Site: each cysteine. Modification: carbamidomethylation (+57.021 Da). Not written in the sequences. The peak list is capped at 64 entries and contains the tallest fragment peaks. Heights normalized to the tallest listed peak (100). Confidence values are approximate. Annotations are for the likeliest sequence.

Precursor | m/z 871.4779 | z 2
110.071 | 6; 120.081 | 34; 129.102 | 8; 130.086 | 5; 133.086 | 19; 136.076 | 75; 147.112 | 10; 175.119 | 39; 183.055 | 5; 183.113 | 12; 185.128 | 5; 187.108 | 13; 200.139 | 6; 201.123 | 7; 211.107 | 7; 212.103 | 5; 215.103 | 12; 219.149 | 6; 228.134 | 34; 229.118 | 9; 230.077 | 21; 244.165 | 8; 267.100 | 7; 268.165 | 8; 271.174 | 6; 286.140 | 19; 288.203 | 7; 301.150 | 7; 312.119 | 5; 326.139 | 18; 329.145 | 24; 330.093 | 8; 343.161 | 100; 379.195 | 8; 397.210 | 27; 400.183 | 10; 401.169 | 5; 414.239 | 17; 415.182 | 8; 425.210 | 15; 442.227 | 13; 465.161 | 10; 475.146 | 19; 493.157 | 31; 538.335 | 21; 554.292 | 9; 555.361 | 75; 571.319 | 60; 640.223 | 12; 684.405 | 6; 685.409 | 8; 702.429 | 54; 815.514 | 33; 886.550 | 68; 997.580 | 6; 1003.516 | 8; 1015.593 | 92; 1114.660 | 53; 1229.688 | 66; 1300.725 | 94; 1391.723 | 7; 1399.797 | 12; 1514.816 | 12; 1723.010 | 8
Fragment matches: 175.12 is y(1) +R; 288.20 is y(2) +L; 555.36 is y(5) +PGL; 702.43 is y(6) +F; 815.51 is y(7) +L; 886.55 is y(8) +A; 1015.59 is y(9) +E; 1114.66 is y(10) +V; 1229.69 is y(11) +D; 1300.73 is y(12) +A; 1399.80 is y(13) +V; 1514.82 is y(14) +D; 228.13 is b(2) +LN; 343.16 is b(3) +D; 442.23 is b(4) +V; 271.17 is y(2)-NH3; 538.34 is y(5)-NH3; 685.41 is y(6)-NH3; 997.58 is y(9)-H2O; 211.11 is b(2)-NH3; 200.14 is a(2); 185.13 is internal AL; 187.11 is internal DV-CO; 201.12 is internal VE-CO; 215.10 is internal DV; 229.12 is internal VE; 230.08 is internal ND; 268.17 is internal PGL; 286.14 is internal DVA; 329.15 is internal NDV; 400.18 is internal NDVA; 401.17 is internal DVAD; 415.18 is internal ADVE; 120.08 is imm F
Peptide call: LNDVADVEALFPGLLR
Chance of being right: 99%
Runners-up: none in contention
Molecular formula: C79H128N20O24
Precursor mass error: +0.1 ppm
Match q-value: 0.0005
From protein: Inorganic pyrophosphatase (LOC118282016, A0A9R0ETK2)
Residues: 219-234
Protein's organism: Spodoptera frugiperda

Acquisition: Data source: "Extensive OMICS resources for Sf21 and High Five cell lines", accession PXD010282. The study's record names Spodoptera frugiperda and Trichoplusia ni. Experimental condition: strain: Sf21; material: cells; extract: tryptic peptides, high pH reversed-phase prefractionated; method: MaxQuant Andromeda peak list, HCD FTMS. Digestion enzyme: trypsin. Fragment peaks have been charge-reduced to 1+ wherever their charge could be determined.